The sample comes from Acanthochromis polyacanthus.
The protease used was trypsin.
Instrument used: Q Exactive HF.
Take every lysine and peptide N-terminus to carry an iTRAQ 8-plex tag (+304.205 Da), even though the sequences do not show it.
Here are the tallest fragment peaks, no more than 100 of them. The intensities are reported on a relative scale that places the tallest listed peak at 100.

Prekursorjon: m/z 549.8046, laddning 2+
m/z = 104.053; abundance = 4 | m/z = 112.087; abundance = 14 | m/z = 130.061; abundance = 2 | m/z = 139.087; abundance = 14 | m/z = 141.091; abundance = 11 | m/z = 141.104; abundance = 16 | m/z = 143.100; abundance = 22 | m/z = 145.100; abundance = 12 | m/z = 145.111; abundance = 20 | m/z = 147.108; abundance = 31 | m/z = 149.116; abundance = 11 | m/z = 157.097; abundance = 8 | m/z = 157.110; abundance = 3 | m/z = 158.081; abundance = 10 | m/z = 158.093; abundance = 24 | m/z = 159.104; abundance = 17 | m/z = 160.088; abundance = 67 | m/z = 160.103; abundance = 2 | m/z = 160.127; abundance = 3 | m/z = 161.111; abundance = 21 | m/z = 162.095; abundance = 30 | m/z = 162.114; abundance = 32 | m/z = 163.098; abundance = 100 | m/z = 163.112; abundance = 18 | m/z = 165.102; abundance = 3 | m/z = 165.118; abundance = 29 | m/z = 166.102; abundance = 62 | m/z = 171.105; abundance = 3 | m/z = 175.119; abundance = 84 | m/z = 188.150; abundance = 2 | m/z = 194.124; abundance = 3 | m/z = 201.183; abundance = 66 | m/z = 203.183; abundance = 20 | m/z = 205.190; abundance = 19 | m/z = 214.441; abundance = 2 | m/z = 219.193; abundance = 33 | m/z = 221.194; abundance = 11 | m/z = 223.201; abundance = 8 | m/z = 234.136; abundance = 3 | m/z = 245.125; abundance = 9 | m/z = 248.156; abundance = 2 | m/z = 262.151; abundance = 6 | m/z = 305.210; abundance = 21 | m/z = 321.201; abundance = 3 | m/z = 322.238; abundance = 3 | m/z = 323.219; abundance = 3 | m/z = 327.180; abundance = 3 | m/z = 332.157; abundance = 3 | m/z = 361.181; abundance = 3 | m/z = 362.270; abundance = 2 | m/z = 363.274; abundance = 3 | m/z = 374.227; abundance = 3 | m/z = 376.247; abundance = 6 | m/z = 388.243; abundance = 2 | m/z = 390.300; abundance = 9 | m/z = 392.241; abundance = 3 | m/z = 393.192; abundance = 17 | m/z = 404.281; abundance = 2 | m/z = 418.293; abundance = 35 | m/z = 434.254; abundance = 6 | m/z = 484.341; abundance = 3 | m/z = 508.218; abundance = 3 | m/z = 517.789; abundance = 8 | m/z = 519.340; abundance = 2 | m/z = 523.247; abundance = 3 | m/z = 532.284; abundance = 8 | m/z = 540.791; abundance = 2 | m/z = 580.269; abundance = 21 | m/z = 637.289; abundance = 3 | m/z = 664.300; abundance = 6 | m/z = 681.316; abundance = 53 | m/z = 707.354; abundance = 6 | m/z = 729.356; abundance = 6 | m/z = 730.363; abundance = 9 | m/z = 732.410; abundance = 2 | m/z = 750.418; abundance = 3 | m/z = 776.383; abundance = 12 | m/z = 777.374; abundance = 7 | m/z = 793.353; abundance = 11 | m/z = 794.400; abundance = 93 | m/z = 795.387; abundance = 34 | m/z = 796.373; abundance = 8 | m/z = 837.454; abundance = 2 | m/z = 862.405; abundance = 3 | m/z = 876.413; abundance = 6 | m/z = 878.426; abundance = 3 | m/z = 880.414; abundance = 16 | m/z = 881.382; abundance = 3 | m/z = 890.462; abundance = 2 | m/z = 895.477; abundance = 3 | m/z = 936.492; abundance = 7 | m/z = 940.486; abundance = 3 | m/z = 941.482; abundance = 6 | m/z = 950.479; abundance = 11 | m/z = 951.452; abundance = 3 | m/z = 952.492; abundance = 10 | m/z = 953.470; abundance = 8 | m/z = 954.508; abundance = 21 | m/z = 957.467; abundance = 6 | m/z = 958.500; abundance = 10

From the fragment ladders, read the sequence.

A neutral mass of 1097.595 Da follows from the precursor at m/z 549.8046 with charge 2+.

y series (read from the C-terminus; start 19.018, water plus a proton):
y1 175.119: +156.101 = R
y2 262.151: +87.032 = S
y ion 523.247: +261.096 = possibly F + N, or M(+15.99) + N (order not shown)
y ion 580.269: +57.022 = G
y ion 681.316: +101.047 = T
From the final y ion to the full peptide (MH+): 417.29 = L/I with the terminal +304.21

From a start of one proton (1.007), the b ions read from the N-terminal end:
b1 418.293: +417.286 = L/I with the terminal +304.21
b2 519.340: +101.047 = T
b ion 837.454: +318.114 = an unassigned stretch
MH+ less water exceeds the last b ion by 243.14, corresponding to possibly R + S (order not shown)

Putting the steps together: LTG[261.096 Da]SR. This is not a full sequence. L = Leu or Ile.

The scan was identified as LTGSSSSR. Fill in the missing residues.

SSS weighs 261.096, for the gap of 261.096.
The peptide's calculated mass is 1097.598 Da.

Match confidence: 99%
Labelled peaks:
| m/z | ion |
|---|---|
| 175.119 | y1+ |
| 681.316 | y7+ |
| 418.293 | b1+ |
| 158.093 | y1-NH3+ |
| 580.269 | y6+ |
| 305.210 | intact tag |
| 112.087 | immonium R-NH3 |
| 245.125 | y2-NH3+ |
| 390.300 | a1+ |
| 262.151 | y2+ |
| 332.157 | y3-NH3+ |
| 523.247 | y5+ |
| 157.110 | y1-H2O+ |
| 519.340 | b2+ |
| 837.454 | b6+ |